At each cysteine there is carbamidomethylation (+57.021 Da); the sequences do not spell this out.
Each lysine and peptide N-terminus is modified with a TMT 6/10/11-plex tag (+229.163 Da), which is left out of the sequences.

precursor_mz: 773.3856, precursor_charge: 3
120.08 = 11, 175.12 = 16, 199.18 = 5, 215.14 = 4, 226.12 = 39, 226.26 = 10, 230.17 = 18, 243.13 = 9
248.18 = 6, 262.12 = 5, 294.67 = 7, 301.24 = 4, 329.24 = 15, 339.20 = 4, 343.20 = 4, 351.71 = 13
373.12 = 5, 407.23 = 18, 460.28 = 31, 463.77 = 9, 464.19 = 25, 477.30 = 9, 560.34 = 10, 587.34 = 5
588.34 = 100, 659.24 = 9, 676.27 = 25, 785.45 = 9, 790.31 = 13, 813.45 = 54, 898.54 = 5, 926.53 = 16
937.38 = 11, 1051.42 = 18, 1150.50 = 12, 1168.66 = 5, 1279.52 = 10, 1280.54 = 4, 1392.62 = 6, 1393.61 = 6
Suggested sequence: VMQPQILEVNFNPDCER 0.99
Elemental formula: C97[13C]4H161N26[15N]O31S2; Mass error: -2.1 ppm; Matched intensity: 84%; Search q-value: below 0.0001; Protein: Tubulin--tyrosine ligase-like protein 12 (TTLL12, Q14166); Residues the ladder does not order: P4-Q5, P13-D14, C15-E16
Fragment annotation:
  120.08 imm(F)
  175.12 y1
  215.14 int. LE-28
  226.12 int. QP
  230.17 tag ion
  243.13 int. LE
  262.12 int. NF
  301.24 a1
  329.24 b1
  339.20 int. PQI
  373.12 int. PDC
  460.28 b2
  464.19 y3
  560.34 a3
  588.34 b3
  659.24 y5-17
  676.27 y5
  785.45 a5
  790.31 y6
  813.45 b5
  898.54 a6
  926.53 b6
  937.38 y7
  1051.42 y8
  1150.50 y9
  1168.66 b8
  1279.52 y10
  1392.62 y11

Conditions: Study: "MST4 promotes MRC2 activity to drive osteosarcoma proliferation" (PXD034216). Material from Homo sapiens was analysed. Enzyme: trypsin. Tandem mass spectra were obtained on Orbitrap Fusion by means of HCD fragmentation.